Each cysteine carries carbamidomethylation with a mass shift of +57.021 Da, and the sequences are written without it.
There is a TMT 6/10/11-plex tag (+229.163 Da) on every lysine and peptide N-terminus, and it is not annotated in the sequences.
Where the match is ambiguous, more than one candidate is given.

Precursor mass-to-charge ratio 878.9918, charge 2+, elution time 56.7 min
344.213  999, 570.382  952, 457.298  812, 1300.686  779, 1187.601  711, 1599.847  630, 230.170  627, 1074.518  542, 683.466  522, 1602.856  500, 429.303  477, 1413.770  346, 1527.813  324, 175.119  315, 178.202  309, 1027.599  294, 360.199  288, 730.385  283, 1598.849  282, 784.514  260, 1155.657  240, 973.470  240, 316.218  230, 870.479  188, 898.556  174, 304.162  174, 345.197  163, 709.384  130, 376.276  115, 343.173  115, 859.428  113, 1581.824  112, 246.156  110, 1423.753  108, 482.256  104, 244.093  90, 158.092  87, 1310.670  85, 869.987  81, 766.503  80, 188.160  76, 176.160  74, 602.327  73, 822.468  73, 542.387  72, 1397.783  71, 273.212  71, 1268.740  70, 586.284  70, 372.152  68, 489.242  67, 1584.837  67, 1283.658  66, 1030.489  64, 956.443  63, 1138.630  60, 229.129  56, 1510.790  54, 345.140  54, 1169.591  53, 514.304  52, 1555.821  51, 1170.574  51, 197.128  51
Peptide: NILLTNEQLENAR
Probability correct: 99%
PTMs: only the fixed ones; Calculated monoisotopic mass: 1755.9682 Da; Mass error: +0.5 ppm; Share of listed intensity explained: 74%; Backbone bonds with an ion: 12 of 12; Protein: Sideroflexin-1 (Sfxn1, Q99JR1); Position in protein: 36-48; Species: Mus musculus; Observed mass: 1755.969 Da; Order not shown by the fragments: none
Identified fragments: b1 = 344.21; b3 = 570.38; b2 = 457.30; y11 = 1300.69; y10 = 1187.60; whole tag = 230.17; y9 = 1074.52; b4 = 683.47; a2 = 429.30; y12 = 1413.77; y1 = 175.12; b7 = 1027.60; y3 = 360.20; y6 = 730.39; b5 = 784.51; b8 = 1155.66; y8 = 973.47; a1 = 316.22; prec-NH3 2+ = 870.48; b6 = 898.56; y3-NH3 = 343.17; y7 = 859.43; y2 = 246.16; int NE = 244.09; y1-NH3 = 158.09; prec-H2O 2+ = 869.99; b5-H2O = 766.50; y5 = 602.33; a3 = 542.39; b10 = 1397.78; b9 = 1268.74; int NEQ = 372.15; y4 = 489.24; y11-NH3 = 1283.66; y8-NH3 = 956.44; b8-NH3 = 1138.63; y2-NH3 = 229.13; int TNE = 345.14; y10-H2O = 1169.59; y10-NH3 = 1170.57

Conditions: Source species: Mus musculus. Sample details: run type: fraction series; material: liver; genotype: Hlcs floxed; time: 24 h fasted; tmt mix: eGFP-injected control and iCre-injected Hlcs liver knockout; fraction: 3. Proteins were proteolysed with trypsin. Acquisition details: instrument Orbitrap Fusion Lumos, fragmentation HCD.